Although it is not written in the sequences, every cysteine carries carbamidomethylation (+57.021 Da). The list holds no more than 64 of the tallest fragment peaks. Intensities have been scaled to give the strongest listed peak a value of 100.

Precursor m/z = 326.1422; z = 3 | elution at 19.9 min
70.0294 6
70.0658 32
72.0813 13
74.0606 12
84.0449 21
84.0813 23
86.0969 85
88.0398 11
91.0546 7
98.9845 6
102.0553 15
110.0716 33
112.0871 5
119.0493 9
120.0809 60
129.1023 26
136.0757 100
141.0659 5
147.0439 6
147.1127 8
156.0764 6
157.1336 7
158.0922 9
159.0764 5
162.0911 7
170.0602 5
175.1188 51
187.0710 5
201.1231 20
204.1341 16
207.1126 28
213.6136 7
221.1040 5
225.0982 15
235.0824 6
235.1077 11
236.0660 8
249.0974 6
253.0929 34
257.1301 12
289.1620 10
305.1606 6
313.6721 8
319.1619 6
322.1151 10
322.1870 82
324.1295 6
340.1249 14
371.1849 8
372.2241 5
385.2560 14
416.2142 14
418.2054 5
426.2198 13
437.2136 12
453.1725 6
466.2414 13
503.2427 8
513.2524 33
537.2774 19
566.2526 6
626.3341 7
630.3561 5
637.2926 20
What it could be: {"SDHAEDFR": "99%"}
PTMs: none; Precursor error: +0.2 ppm; Intensity explained: 34%; Backbone bonds with an ion: 5 of 7; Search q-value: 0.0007; Protein match: Peroxiredoxin-2 (Prdx2, Q61171); Residues: 59-66; Species: Mus musculus; Observed mass: 975.405 Da; Peptide ends: one end was not made by the enzyme; Order not shown by the fragments: S1-H3
Fragment matches: 84.04 E-H2O immonium; 88.04 D immonium; 102.06 E immonium; 110.07 H immonium; 112.09 R-NH3 immonium; 120.08 F immonium; 158.09 y(1)-NH3; 175.12 y(1); 305.16 y(2)-NH3; 322.12 b(3)-H2O; 322.19 y(2); 324.13 int. DHA; 340.12 b(3); 437.21 y(3); 453.17 int. DHAE; 566.25 y(4); 637.29 y(5)

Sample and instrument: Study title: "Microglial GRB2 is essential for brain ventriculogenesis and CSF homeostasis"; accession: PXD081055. Material from Mus musculus was analysed. The sample: material: whole brain; genotype: wild type (Grb2 fl/fl control). Protease used: trypsin. Precursors were fragmented using HCD; instrument: Q Exactive Plus.